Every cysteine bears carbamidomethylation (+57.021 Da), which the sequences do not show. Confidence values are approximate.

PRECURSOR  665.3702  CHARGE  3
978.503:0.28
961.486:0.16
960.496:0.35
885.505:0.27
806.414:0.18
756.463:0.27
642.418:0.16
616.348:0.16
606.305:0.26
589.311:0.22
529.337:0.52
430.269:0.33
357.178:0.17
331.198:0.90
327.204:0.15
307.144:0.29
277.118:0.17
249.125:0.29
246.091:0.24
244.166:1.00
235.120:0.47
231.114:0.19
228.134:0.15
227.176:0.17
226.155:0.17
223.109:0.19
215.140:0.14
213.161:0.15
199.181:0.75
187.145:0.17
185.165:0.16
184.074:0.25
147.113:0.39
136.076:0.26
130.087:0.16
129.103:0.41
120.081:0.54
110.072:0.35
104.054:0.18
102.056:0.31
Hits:
  EFLPHLSATIENIVVSPK, 99%
Modifications: none | Elemental formula: C92H148N22O27 | Calculated monoisotopic mass: 1993.0884 Da | Explained intensity: 71% | Bonds covered: 9 of 17 | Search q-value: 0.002 | Protein's organism: Neurospora crassa | Measured neutral mass: 1993.089 Da
What each peak is: 244.166 is y2, 331.198 is y3, 120.081 is imm(F), 529.337 is y5, 235.120 is internal PH, 129.103 is y1-H2O, 147.113 is y1, 110.072 is imm(H), 430.269 is y4, 102.056 is a1, 249.125 is a2, 978.503 is b9-H2O, 885.505 is y8, 756.463 is y7, 606.305 is b5-H2O, 806.414 is b7-H2O, 226.155 is y2-H2O, 187.145 is internal TI-CO, 357.178 is internal IEN, 277.118 is b2, 130.087 is y1-NH3, 642.418 is y6, 185.165 is internal IV-CO, 228.134 is internal NI, 213.161 is internal IV, 327.204 is internal NIV, 215.140 is internal TI

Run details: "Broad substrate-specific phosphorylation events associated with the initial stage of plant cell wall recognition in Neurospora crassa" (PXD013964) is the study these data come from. Sampled organism(s): Neurospora crassa. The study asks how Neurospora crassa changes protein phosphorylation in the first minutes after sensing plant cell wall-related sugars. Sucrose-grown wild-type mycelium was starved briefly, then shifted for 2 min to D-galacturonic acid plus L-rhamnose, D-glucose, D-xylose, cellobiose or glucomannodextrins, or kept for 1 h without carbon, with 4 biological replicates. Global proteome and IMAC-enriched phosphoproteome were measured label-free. Conditions of this sample: strain: FGSC 2489; genotype: wild type; medium: Vogel's salts, pre-grown on 2% sucrose; treatment: cellobiose; dose: 0.5%; time: 2 minute. The protein sample was treated with trypsin for digestion. The mass spectrometer used for acquisition was Q Exactive.